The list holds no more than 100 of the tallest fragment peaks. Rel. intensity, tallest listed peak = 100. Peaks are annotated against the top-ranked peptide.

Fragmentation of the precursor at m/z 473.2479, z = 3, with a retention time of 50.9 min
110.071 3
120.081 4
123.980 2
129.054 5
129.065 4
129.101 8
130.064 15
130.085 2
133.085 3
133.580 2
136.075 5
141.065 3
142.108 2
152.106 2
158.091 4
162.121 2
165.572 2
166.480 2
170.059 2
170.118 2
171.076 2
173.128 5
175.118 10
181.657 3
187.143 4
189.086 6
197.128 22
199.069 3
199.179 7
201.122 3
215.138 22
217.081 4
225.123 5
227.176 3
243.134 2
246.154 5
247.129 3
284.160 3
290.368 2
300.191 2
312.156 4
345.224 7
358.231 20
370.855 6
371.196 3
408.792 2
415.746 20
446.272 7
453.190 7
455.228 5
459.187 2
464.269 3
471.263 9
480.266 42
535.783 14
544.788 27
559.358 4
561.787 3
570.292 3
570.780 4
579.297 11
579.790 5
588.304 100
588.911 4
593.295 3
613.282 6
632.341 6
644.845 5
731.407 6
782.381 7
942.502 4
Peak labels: y1 (175.118) | y2 (246.154) | y3 (345.224) | y4 (446.272) | y5 (559.358) | y6++ (358.231) | y7++ (415.746) | y8++ (480.266) | y9++ (544.788) | y10++ (588.304) | y11++ (644.845) | b2 (243.134) | y1-NH3 (158.091) | y8-NH3 (942.502) | y8-H2O++ (471.263) | y9-H2O++ (535.783) | y10-H2O++ (579.297) | y10-NH3++ (579.790) | b2-H2O (225.123) | b3-H2O (312.156) | a2 (215.138) | LS-CO internal (173.128) | SE-CO internal (189.086) | LS internal (201.122) | SE internal (217.081)
Potential peptides: {"ELSEEDRLTVAR": "firm"}
Molecular formula: C58H100N18O23
Theoretical neutral mass: 1416.7209 Da
Precursor mass error: +0.7 ppm
Matched intensity: 64%
Bonds covered: 11 of 11
Protein match: ATP synthase subunit beta, chloroplastic (atpB, P19366)
Location: 412-423
Taxon: Arabidopsis thaliana
Cleavage: one end was not made by the enzyme
Residues whose order the peaks leave open: none

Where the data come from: Sample species: Arabidopsis thaliana. Conditions of this sample: material: leaf; extract: anti-GFP immunoprecipitate, on-bead tryptic digest. Digestion was done with trypsin. Instrument for these spectra: LTQ Orbitrap.